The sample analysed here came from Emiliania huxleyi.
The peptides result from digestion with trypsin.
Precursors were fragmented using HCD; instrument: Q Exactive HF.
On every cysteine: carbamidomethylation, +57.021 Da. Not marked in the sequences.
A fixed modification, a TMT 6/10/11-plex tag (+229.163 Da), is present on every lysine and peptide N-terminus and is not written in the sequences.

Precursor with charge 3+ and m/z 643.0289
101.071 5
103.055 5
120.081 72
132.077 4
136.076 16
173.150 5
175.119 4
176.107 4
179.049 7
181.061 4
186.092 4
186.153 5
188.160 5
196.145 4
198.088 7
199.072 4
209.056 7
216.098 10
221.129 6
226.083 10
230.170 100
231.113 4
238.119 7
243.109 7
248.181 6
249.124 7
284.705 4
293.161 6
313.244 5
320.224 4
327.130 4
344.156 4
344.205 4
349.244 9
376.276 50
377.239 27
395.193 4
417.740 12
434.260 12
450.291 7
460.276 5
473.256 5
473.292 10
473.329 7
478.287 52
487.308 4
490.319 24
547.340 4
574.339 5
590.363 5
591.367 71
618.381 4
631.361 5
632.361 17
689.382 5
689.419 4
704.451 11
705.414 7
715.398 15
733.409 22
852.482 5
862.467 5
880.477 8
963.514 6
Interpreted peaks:
y1 +K: 376.276
y2 +N: 490.319
y3 +T: 591.367
y4 +I: 704.451
b1 +F: 377.239
b2 +T: 478.287
b4 +PG: 632.361
b5 +T: 733.409
b6 +F: 880.477
y2-NH3: 473.292
y3-NH3: 574.339
b2-H2O: 460.276
b5-H2O: 715.398
b6-H2O: 862.467
b7-H2O: 963.514
a1: 349.244
a2: 450.291
a3: 547.340
a5: 705.414
a6: 852.482
int TN-H2O: 198.088
int TN: 216.098
int TF-CO: 221.129
int TF-H2O: 231.113
int NQ: 243.109
int TF: 249.124
int TNQ: 344.156
immonium Q: 101.071
immonium F: 120.081
whole tag: 230.170
Top hit: FTPGTFTNQITNK, 0.99
Modifications: only the fixed ones
Formula: C82[13C]8H141N19[15N]2O25
Mass error: +1.7 ppm
Bond coverage: 9 of 12
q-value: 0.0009
From protein: Small ribosomal subunit protein uS2 (EHUX00137_LOCUS29396, R1E369)
Residues: 103-115
Neutral mass: 1926.065 Da